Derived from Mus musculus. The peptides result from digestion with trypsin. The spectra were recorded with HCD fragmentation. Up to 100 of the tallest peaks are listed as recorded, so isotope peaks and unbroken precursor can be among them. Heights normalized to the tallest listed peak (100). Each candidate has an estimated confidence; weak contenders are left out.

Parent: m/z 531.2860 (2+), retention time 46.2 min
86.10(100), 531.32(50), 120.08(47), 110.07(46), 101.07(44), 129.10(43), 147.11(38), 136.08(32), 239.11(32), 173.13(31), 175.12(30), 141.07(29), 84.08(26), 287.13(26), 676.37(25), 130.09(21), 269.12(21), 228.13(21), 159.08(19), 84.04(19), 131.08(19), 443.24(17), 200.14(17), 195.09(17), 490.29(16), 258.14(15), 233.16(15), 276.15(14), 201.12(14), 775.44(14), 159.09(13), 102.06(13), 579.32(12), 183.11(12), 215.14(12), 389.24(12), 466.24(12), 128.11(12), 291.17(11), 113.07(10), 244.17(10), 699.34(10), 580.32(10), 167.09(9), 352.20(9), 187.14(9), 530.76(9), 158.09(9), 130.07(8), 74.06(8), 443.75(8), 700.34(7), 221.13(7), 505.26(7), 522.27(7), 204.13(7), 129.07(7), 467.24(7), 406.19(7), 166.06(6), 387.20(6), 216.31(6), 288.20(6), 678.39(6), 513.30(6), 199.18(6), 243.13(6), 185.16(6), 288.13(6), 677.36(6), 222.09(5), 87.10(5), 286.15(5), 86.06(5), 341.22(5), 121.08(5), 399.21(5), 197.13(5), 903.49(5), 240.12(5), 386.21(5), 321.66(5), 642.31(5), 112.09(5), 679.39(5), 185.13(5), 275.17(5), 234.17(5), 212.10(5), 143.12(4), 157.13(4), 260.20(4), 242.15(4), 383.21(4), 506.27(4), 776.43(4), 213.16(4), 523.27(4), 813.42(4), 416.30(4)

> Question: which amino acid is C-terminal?
K (lysine).

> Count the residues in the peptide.
9 residues long.

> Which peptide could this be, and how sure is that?
GTQVWTIEK
Reliability: 0.99
Close rivals: none

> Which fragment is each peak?
  74.06 imm(T)
  84.04 imm(E-H2O)
  84.08 imm(K-NH3)
  86.10 imm(L/I)
  87.10 imm(L/I) 13C
  101.07 imm(Q)
  102.06 imm(E)
  129.10 y1-H2O+
  130.09 y1-NH3+
  131.08 a2+
  141.07 b2-H2O+
  147.11 y1+
  159.08 b2+
  159.09 imm(W)
  258.14 y2-H2O+
  269.12 b3-H2O+
  276.15 y2+
  287.13 b3+
  386.21 b4+
  387.20 internal-VWT
  389.24 y3+
  443.24 y7-H2O++
  443.75 y7-H2O++ 13C
  490.29 y4+
  676.37 y5+
  775.44 y6+
  903.49 y7+

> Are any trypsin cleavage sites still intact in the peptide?
None were missed.

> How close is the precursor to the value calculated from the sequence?
Calculation gives m/z 531.2849, hence an error of +2.0 ppm.